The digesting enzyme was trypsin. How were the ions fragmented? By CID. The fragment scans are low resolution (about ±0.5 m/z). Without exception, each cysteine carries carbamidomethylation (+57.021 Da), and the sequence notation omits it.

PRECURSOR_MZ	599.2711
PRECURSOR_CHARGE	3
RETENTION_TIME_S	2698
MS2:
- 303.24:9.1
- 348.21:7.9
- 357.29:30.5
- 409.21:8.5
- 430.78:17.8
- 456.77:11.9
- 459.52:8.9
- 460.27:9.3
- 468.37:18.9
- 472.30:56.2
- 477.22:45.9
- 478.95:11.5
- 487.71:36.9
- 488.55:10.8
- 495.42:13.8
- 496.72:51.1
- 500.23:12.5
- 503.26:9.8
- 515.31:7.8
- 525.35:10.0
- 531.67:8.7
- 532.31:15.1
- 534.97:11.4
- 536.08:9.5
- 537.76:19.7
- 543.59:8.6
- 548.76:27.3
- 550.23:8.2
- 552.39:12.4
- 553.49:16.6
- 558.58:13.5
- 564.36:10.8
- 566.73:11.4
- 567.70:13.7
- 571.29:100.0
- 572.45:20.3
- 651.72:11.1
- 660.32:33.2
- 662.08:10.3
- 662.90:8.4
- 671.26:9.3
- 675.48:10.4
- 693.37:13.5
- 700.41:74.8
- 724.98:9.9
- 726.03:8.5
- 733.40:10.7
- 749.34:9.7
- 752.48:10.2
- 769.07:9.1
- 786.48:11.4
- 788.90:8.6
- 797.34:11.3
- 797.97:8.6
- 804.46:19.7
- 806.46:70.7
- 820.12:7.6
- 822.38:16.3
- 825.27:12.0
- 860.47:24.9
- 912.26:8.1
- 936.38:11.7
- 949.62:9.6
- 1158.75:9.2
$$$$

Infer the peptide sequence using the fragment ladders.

Precursor: m/z 599.2711; charge: 3+; neutral mass: 1794.791 Da.

y ions: C-terminus first, starting mass water plus a proton (19.018):
y(n) 357.29: +338.27 = an unread stretch
y(n) 472.30: +115.01 = D
y(n) 571.29: +98.99 = V
y(n) 700.41: +129.12 = E
y(n) 860.47: +160.06 = C(+57.02)
Remainder from the last y ion to MH+: 935.33 = an unread stretch

From a start of one proton (1.007), the b ions read from the N-terminal end:
b(n) 348.21: +347.20 = an unread stretch
b(n) 477.22: +129.01 = E
b(n) 564.36: +87.14 = S
b(n) 693.37: +129.01 = E
b(n) 822.38: +129.01 = E
b(n) 936.38: +114.00 = N

Combined: [347.20]ESEENCEVD[338.27]. These steps give only the mass of each gap.

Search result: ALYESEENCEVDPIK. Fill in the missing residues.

ALY accounts for the 347.20 gap (calc. 347.185).
PIK accounts for the 338.27 gap (calc. 338.232).
Total: 1794.798 Da calculated, 1794.791 Da from the precursor.

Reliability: 0.99
Annotation: 357.29 is y3+ | 472.30 is y4+ | 571.29 is y5+ | 700.41 is y6+ | 860.47 is y7+ | 430.78 is y7++ | 487.71 is y8++ | 552.39 is y9++ | 660.32 is y11++ | 724.98 is y12++ | 806.46 is y13++ | 348.21 is b3+ | 477.22 is b4+ | 564.36 is b5+ | 693.37 is b6+ | 822.38 is b7+ | 936.38 is b8+ | 548.76 is b9++ | 769.07 is b13++ | 572.45 is y5+ isotope